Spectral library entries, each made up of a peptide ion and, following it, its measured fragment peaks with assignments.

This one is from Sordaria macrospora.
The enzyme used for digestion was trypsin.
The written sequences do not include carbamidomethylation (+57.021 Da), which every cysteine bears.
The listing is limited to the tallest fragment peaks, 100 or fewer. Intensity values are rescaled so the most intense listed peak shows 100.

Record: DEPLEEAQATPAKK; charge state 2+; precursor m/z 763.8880
126.442 (rel. int. 11) 129.102 (rel. int. 53)[y1-H2O] 130.086 (rel. int. 7)[y1-NH3] 147.112 (rel. int. 10)[y1] 183.149 (rel. int. 51)[internal-PL-CO] 198.530 (rel. int. 20)
211.143 (rel. int. 30)[internal-PL] 217.082 (rel. int. 30)[a2] 232.987 (rel. int. 7) 245.076 (rel. int. 33)[b2] 275.206 (rel. int. 13)[y2] 297.190 (rel. int. 21)[internal-PAK]
340.186 (rel. int. 41)[internal-EPL] 342.129 (rel. int. 12)[b3] 439.118 (rel. int. 8) 443.298 (rel. int. 74)[y4] 455.218 (rel. int. 11)[b4] 469.227 (rel. int. 30)[internal-EPLE]
540.271 (rel. int. 11) 544.342 (rel. int. 36)[y5] 615.380 (rel. int. 41)[y6] 641.851 (rel. int. 100)[y12++] 743.428 (rel. int. 17) 814.474 (rel. int. 53)[y8]
840.410 (rel. int. 10) 914.768 (rel. int. 10) 943.516 (rel. int. 64)[y9] 1072.561 (rel. int. 84)[y10] 1172.417 (rel. int. 11) 1185.653 (rel. int. 13)[y11]
1282.682 (rel. int. 31)[y12] 1570.116 (rel. int. 14)
ID confidence: secure, 99%